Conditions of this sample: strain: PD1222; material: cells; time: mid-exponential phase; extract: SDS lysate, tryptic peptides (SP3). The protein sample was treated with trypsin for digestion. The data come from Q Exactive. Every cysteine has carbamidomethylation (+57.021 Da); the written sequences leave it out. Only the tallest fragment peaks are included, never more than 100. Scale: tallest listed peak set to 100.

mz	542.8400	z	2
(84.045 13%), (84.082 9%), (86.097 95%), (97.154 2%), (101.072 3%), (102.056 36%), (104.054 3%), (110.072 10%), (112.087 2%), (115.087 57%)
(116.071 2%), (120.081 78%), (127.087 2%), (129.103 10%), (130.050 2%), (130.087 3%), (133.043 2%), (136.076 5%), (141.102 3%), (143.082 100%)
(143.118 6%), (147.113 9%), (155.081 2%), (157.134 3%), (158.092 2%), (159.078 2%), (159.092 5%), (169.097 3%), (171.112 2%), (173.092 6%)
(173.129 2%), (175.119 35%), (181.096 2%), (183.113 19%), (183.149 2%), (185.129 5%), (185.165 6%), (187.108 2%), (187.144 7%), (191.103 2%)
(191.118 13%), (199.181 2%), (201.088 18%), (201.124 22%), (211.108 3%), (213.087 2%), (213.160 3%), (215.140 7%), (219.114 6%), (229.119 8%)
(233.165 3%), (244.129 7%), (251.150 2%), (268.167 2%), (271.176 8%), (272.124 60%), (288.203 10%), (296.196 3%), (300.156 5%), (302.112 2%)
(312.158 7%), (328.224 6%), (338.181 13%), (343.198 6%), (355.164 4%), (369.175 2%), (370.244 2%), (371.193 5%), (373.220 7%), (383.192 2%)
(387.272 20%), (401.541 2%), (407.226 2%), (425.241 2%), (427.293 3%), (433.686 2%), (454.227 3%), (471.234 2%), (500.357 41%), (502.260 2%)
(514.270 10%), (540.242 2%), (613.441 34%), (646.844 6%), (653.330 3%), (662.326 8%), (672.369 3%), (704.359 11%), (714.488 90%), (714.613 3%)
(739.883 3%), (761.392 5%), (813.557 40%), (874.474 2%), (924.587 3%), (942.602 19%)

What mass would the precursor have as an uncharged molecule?
The m/z less the proton mass (1.00728), all multiplied by 2, is 1083.665 Da.

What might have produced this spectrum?
AAEVTILVLR 0.99

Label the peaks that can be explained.
84.045 [imm. E-H2O] | 86.097 [imm. L/I] | 102.056 [imm. E] | 112.087 [imm. R-NH3] | 115.087 [a2] | 143.082 [b2] | 158.092 [y1-NH3] | 173.092 [int(AE-CO)] | 173.129 [int(VT-CO)] | 175.119 [y1] | 183.113 [int(VT-H2O)] | 185.165 [int(LV-CO)] | 187.144 [int(TI-CO)] | 201.088 [int(AE)] | 201.124 [int(VT)] | 211.108 [int(EV-H2O)] | 213.160 [int(LV)] | 215.140 [int(TI)] | 229.119 [int(EV)] | 244.129 [a3] | 271.176 [y2-NH3] | 272.124 [b3] | 288.203 [y2] | 300.156 [int(AEV)] | 328.224 [int(TIL)] | 343.198 [a4] | 370.244 [y3-NH3] | 371.193 [b4] | 387.272 [y3] | 427.293 [int(VTIL)] | 454.227 [b5-H2O] | 500.357 [y4] | 613.441 [y5] | 714.488 [y6] | 813.557 [y7] | 924.587 [y8-H2O] | 942.602 [y8]

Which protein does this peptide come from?
Deoxyuridine 5'-triphosphate nucleotidohydrolase (dut, A1B3E5), residues 2 to 11.

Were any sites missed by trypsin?
Count: 0.